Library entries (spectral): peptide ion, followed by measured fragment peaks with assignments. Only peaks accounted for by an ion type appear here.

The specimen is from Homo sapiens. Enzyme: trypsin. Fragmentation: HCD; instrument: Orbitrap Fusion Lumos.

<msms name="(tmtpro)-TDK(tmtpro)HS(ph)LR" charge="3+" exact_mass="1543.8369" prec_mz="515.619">
<MZ>110.071 112.087 157.108 158.092 175.119 271.177 288.203 305.215 357.225 463.797 477.300 482.961 494.284 521.289 521.310 545.829 580.340 636.883</MZ>
<ab>16 5 3 5 45 3 21 26 8 31 10 100 10 26 3 6 9 3</ab>
<assignment>"immonium H" "immonium R-17" "y1-18" "y1-17" "y1" "y2-17" "y2" "intact tag" "y3-98" "y5-98^2" "b3^2" "precursor-98^3" "y4-98" "b2" "y6-98^2" "b4^2" "b5-98^2" "b6-98^2"</assignment>
</msms>
Probability: 99%

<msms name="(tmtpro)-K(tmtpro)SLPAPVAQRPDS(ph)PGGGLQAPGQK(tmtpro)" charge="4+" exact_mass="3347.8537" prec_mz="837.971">
<MZ>141.102 169.097 197.129 266.150 283.140 305.214 367.230 369.262 402.748 412.778 451.320 469.320 553.365 562.352 579.378 623.711 636.400 651.425 716.426 733.453 737.517 804.490 820.514 821.008 824.548 935.064 937.631 969.575 1105.722 1157.633 1160.176 1224.204 1313.749</MZ>
<ab>5 7 6 6 6 27 19 7 6 39 43 58 30 7 10 14 31 10 8 100 8 18 6 7 7 11 9 11 6 9 7 11 11</ab>
<assignment>"PA-28 internal" "PA internal" "PV internal" "PAP internal" "PGQ internal" "intact tag" "y4^2" "b1^2" "y5^2" "b2^2" "y1" "b3^2" "b5^2" "y2-17" "y2" "b12^3" "y3" "b7^2" "y4-17" "y4" "b1" "y5" "b10-17^2" "b10-17^2 isotope" "b2" "b12^2" "b3" "b13-98^2" "b5" "y21-98^2" "b18-98^2" "b19-98^2" "y11"</assignment>
</msms>
Probability: 99%

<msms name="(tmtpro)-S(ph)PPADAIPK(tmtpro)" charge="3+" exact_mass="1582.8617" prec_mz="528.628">
<MZ>159.076 187.071 274.690 284.124 305.214 355.161 381.177 451.320 452.214 471.288 472.213 530.362 548.373 565.298 569.265 639.378 661.456 737.355 754.405 825.442 852.381 923.419 938.525</MZ>
<ab>1 1 30 6 12 2 6 41 5 13 5 2 100 1 1 6 1 1 26 22 14 9 2</ab>
<assignment>"AD-28 internal" "AD internal" "y2^2" "PAD internal" "intact tag" "PADA internal" "PPAD internal" "y1" "PPADA internal" "b2-98" "b1" "y2-18" "y2" "PPADAI internal" "b2" "b4-98" "y3" "b4" "b5-98" "b6-98" "b5" "b6" "b7-98"</assignment>
</msms>
Probability: 99%

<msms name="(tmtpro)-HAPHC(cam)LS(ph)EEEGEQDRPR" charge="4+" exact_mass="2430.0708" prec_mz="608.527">
<MZ>110.071 112.087 175.119 207.124 214.640 221.640 235.119 254.161 257.159 272.172 298.097 305.215 305.685 336.183 374.215 411.246 414.279 428.273 429.215 442.274 454.230 485.316 493.736 510.772 513.311 526.274 545.283 558.258 584.031 622.779 657.290 674.326 713.832 747.421 793.847 840.395 857.423 862.376 910.902 946.421</MZ>
<ab>61 8 53 31 35 29 35 10 14 40 14 31 9 10 25 11 23 32 34 83 20 15 18 8 100 9 9 14 39 10 29 9 57 8 95 18 8 32 65 18</ab>
<assignment>"immonium H" "immonium R-17" "y1" "PH-28 internal" "y3^2" "b1^2" "PH internal" "y2-18" "b2^2" "y2" "HC(cam) internal" "intact tag" "b3^2" "y5^2" "b4^2" "y3-17" "a1" "y3" "y7^2" "b1" "b5^2" "a2" "y8^2" "b6^2" "b2" "y4-17" "b7-98^2" "y9^2" "precursor-98^4" "y10^2" "y11-98^2" "b9-98^2" "y12-98^2" "b4" "y13-98^2" "y7-17" "y7" "y14-98^2" "y15-98^2" "y16-98^2"</assignment>
</msms>
Probability: 99%

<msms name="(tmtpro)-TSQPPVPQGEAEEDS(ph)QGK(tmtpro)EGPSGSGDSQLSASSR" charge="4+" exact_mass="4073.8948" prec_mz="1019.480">
<MZ>158.092 167.118 175.119 195.113 198.087 198.124 201.087 216.098 226.118 245.124 262.151 283.140 294.181 305.214 315.130 332.156 349.183 378.267 406.262 412.183 420.220 465.299 475.283 483.219 490.331 493.294 507.252 519.293 593.358 603.342 612.262 620.336 621.352 718.405 748.395 787.463 815.457 817.415 835.426 886.530 897.499 914.526 950.453 977.492 1006.003 1007.474 1061.523 1094.506 1104.542 1105.043 1151.527 1162.057 1226.577 1238.559 1291.098 1317.611 1326.617 1335.612 1374.623 1392.632 1419.650 1503.668 1521.675 1532.203</MZ>
<ab>1 2 4 3 2 4 2 2 11 1 3 5 8 6 2 1 5 1 12 7 5 1 7 2 1 14 11 1 15 13 3 4 100 6 3 2 1 2 23 10 2 21 3 2 4 7 1 5 2 3 8 3 2 3 1 3 1 5 2 12 2 2 4 2</ab>
<assignment>"y1-17" "PP-28 internal" "y1" "PP internal" "SQ-18 internal" "QP-28 internal" "EA internal" "SQ internal" "QP internal" "y2-17" "y2" "PQG internal" "PPV internal" "intact tag" "QGE internal" "y3-17" "y3" "a1" "b1" "PQGE internal" "y4" "a2" "b2-18" "PQGEA internal" "GK(tmtpro) internal" "b2" "y5" "PPVPQ internal" "a3" "b3-18" "PQGEAE internal" "y6" "b3" "b4" "y7" "a5" "b5" "y8-18" "y8" "a6" "b6-17" "b6" "y9" "y17^2" "y18^2" "y10" "y19-17^2" "y11" "y20-98^2" "y20-98^2 isotope" "y12" "y21-98^2" "y22-98^2" "y13" "y23-98^2" "y14-18" "y24-98^2" "y14" "y15-18" "y15" "y26-98^2" "y16-18" "y16" "y28-98^2"</assignment>
</msms>
Probability: 99%